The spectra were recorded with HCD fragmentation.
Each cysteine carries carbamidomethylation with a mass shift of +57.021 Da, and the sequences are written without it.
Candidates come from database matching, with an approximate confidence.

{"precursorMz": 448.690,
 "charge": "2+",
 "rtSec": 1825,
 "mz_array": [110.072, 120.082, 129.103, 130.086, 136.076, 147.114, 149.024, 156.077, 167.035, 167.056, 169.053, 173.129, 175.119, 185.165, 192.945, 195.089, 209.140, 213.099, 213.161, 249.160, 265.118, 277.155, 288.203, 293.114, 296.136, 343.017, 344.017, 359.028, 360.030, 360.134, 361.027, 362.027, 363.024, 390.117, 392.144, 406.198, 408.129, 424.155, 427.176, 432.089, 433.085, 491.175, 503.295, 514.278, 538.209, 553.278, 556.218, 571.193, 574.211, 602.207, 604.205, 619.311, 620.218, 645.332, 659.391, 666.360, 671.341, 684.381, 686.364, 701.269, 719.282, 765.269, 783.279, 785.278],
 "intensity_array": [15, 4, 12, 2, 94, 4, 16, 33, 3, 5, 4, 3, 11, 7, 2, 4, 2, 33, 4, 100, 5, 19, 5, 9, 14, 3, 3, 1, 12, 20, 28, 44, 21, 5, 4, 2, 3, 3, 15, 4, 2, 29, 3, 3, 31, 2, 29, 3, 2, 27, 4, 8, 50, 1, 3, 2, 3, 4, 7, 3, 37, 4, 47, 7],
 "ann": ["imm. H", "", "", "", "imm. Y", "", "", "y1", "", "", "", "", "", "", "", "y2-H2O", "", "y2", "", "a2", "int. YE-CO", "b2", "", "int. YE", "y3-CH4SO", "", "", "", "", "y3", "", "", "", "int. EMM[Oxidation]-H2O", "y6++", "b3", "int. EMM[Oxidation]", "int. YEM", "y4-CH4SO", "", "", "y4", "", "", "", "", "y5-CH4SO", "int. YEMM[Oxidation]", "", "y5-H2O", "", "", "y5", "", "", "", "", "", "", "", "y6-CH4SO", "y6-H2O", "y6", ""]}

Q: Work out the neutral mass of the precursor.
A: Neutral mass: 895.365 Da; formula: (m/z − 1.00728) × 2.

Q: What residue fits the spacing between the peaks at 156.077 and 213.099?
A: Subtraction gives 57.022, which matches the residue mass of glycine (G) (57.021).

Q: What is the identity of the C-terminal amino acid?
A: Histidine, H.

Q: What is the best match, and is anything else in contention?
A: IYEMM[Oxidation]GH
Confidence: 98%

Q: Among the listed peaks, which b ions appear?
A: b2 and b3.

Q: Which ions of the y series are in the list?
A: y1, y2, y3, y4, y5 and y6.

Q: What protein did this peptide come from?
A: UDP-GalNAc:beta-1,3-N-acetylgalactosaminyltransferase 1 (B3GALNT1, O75752), residues 253 to 259.

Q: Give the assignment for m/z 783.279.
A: For m/z 783.279, the assignment is y6: the last 6 residues (YEMMGH), charge 1+.